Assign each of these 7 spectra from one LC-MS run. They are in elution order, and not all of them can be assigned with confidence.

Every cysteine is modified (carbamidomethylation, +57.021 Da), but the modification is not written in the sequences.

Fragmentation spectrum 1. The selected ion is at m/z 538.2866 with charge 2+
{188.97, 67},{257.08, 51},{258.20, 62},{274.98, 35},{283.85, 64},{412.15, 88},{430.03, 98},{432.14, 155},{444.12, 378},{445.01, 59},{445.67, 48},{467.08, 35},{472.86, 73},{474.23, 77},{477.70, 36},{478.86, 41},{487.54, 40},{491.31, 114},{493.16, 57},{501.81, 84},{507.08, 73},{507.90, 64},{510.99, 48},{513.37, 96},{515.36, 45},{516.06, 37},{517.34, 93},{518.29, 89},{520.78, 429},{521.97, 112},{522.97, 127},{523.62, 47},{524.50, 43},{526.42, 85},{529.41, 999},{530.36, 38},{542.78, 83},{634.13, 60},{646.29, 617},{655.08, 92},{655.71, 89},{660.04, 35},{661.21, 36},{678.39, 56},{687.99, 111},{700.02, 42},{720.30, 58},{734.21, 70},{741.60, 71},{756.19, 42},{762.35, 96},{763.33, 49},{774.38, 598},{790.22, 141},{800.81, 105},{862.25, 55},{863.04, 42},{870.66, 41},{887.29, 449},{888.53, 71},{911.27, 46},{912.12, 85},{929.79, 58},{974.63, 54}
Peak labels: 274.98 is y2+ +QK, 517.34 is y4+ +EL, 646.29 is y5+ +E, 774.38 is y6+ +Q, 887.29 is y7+ +L, 444.12 is y7++, 188.97 is b2+ +TS, 430.03 is b4+ +LQ, 687.99 is b6+ +EE, 257.08 is y2-H2O+, 756.19 is y6-H2O+, 412.15 is b4-H2O+, 911.27 is b8-H2O+, 529.41 is precursor-H2O++
Top candidate: TSLQEELQK
Estimated probability: 99%
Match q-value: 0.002 | Species: Trichococcus patagoniensis | Observed mass: 1074.559 Da

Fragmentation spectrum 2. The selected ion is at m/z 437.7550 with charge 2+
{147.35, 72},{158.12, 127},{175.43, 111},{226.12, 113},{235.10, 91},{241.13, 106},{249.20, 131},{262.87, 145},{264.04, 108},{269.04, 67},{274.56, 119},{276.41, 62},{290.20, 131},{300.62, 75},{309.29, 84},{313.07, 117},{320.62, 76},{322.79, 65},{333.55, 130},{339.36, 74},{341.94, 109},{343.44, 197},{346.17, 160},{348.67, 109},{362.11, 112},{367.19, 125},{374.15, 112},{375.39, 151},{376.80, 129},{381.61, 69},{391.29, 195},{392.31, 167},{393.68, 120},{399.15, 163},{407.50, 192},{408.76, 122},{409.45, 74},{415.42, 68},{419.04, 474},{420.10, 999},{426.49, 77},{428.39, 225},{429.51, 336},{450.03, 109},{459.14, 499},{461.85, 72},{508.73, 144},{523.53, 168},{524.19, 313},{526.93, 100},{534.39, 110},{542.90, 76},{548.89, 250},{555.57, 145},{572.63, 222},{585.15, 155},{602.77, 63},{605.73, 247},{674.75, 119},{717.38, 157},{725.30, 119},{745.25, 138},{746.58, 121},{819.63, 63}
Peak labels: nothing assigned
Top candidate: none found
Observed mass: 873.495 Da

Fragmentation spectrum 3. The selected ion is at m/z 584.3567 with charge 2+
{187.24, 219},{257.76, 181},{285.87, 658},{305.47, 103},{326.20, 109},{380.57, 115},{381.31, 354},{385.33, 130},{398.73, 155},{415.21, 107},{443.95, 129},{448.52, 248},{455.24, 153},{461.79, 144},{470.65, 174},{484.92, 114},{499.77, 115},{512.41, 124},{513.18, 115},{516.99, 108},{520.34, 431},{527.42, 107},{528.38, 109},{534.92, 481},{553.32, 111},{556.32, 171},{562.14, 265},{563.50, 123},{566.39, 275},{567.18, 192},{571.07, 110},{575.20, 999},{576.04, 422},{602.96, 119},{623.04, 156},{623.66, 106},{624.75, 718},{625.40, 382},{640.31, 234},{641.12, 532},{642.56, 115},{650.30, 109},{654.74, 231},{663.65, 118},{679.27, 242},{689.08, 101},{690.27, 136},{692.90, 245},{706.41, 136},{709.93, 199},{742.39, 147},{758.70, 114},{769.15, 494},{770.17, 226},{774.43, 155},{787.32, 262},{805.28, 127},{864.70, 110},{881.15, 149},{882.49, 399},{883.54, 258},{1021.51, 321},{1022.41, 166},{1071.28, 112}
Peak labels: 381.31 is y3+ +PHK, 641.12 is y5+ +IF, 769.15 is y6+ +K, 882.49 is y7+ +I, 534.92 is y8++ +W, 285.87 is b2+ +VW, 640.31 is b5+ +IKI, 787.32 is b6+ +F, 1021.51 is b8+ +PH, 575.20 is precursor-H2O++, 770.17 is y6+ iso1, 883.54 is y7+ iso1, 1022.41 is b8+ iso1
Top candidate: VWIKIFPHK
Estimated probability: 98%
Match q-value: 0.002 | Species: Trichococcus patagoniensis | Observed mass: 1166.699 Da

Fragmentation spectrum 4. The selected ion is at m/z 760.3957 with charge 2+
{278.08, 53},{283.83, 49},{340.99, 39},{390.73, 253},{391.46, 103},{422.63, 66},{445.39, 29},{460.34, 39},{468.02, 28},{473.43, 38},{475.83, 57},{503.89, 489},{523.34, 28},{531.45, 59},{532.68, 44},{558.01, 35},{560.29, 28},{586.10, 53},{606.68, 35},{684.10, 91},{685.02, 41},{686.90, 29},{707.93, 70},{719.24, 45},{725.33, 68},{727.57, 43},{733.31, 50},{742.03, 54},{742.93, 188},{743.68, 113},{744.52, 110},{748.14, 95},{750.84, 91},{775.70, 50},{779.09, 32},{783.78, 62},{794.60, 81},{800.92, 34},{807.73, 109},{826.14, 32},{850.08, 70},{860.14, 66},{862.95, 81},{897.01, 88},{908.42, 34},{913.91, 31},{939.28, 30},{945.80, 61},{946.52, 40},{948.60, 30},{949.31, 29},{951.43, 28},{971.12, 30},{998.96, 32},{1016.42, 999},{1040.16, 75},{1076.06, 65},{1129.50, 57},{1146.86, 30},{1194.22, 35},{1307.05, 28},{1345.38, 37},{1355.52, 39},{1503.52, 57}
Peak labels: nothing assigned
Top candidate: no reliable match
Observed mass: 1518.777 Da

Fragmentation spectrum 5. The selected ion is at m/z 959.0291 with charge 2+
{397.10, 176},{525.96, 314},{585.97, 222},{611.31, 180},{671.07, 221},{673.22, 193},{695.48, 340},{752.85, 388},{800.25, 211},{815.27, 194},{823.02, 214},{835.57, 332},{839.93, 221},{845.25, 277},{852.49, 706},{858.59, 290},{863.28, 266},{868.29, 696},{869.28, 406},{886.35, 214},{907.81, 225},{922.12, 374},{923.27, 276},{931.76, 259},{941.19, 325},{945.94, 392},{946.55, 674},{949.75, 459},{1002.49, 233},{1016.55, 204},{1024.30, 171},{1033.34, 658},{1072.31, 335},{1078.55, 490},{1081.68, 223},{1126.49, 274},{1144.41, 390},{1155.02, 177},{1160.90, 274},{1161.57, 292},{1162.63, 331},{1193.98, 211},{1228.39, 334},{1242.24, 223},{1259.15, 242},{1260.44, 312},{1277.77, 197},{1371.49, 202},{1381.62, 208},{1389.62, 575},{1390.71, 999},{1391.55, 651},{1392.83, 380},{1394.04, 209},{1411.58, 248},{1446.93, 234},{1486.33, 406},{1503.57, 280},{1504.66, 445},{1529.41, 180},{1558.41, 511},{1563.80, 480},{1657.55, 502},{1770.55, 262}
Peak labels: 845.25 is y7+, 946.55 is y8+ +T, 1033.34 is y9+ +S, 1161.57 is y10+ +Q, 1260.44 is y11+ +V, 1389.62 is y12+ +E, 695.48 is y12++, 1504.66 is y13+ +D, 752.85 is y13++, 1072.31 is b10+, 1411.58 is b13+ +TTH, 1558.41 is b14+ +F, 1657.55 is b15+ +V, 1770.55 is b16+ +L, 1371.49 is y12-H2O+, 800.25 is y14-H2O++, 949.75 is precursor-H2O++
Top candidate: LSVIDEVQSTTTHFVLK
Estimated probability: 99%
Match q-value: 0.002 | Species: Trichococcus patagoniensis | Observed mass: 1916.044 Da

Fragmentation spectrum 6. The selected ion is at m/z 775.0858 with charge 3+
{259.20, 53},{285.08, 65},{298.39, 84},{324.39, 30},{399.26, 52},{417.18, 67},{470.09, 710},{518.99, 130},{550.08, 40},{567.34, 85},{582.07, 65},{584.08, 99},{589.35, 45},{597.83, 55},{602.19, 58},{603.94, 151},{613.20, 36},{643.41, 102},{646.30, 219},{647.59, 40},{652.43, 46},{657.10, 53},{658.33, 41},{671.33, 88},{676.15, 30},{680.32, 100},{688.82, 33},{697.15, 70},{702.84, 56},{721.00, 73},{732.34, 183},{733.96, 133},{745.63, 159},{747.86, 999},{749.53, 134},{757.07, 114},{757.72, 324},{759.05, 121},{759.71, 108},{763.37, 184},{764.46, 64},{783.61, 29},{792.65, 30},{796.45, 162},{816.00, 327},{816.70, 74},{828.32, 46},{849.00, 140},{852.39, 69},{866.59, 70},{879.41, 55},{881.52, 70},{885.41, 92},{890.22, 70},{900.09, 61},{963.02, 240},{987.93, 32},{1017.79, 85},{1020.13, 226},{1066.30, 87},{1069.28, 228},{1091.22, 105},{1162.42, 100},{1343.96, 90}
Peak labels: 1162.42 is y9+, 582.07 is y9++, 646.30 is y10++ +E, 702.84 is y11++ +L, 759.71 is y12++ +L, 816.00 is y13++ +I, 963.02 is y15++ +FM[Oxidation], 1020.13 is y16++ +N, 285.08 is b3+ +QGV, 399.26 is b4+ +N, 885.41 is b15-H2O++, 1066.30 is b18-H2O++
Top candidate: QGVNFM[Oxidation]ILLEQRLDNVVYR
Estimated probability: 85%
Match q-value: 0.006 | Species: Trichococcus patagoniensis | Observed mass: 2322.236 Da

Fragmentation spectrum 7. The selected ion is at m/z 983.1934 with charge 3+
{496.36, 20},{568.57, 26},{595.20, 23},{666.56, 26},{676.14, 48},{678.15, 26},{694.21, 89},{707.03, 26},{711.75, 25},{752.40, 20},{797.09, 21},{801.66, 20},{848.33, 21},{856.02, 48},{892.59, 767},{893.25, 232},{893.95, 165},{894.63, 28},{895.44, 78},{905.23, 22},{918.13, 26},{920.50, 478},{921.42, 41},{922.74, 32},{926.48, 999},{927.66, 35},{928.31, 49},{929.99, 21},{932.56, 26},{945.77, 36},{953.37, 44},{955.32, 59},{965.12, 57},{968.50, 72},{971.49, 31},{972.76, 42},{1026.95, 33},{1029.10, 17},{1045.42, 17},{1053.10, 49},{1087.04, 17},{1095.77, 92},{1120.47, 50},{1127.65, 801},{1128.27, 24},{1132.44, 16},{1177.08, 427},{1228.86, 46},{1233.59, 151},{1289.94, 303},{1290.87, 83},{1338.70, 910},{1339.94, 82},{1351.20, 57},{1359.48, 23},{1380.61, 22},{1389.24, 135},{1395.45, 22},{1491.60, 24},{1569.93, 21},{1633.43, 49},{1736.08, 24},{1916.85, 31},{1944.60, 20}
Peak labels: 856.02 is y15++, 1127.65 is y20++, 1177.08 is y21++ +V, 1233.59 is y22++ +L, 1289.94 is y23++ +I, 1338.70 is y24++ +P, 893.25 is y24+++, 1389.24 is y25++ +T, 926.48 is y25+++, 694.21 is b7+
Top candidate: AVTPILVPLFVSSFNRADELANAM[Oxidation]EAR
Estimated probability: 90%
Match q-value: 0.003 | Species: Trichococcus patagoniensis | Observed mass: 2946.558 Da

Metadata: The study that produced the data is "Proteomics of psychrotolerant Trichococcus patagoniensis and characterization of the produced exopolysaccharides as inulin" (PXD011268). Species of origin: Trichococcus patagoniensis. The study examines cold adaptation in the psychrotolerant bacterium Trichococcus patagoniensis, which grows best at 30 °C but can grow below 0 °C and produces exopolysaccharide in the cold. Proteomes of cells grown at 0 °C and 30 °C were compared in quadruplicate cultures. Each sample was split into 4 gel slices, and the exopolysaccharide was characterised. Cells lysed by French press; 40 µg protein run briefly on SDS gel, Coomassie stained, reduced and carbamidomethylated, cut into 4 slices, in-gel trypsin digestion; nanoLC–LTQ-Orbitrap XL MS/MS. The peptides come from proteins digested with trypsin. Fragmentation mode: CID. Fragments were measured at unit resolution, so match them within 0.5 m/z.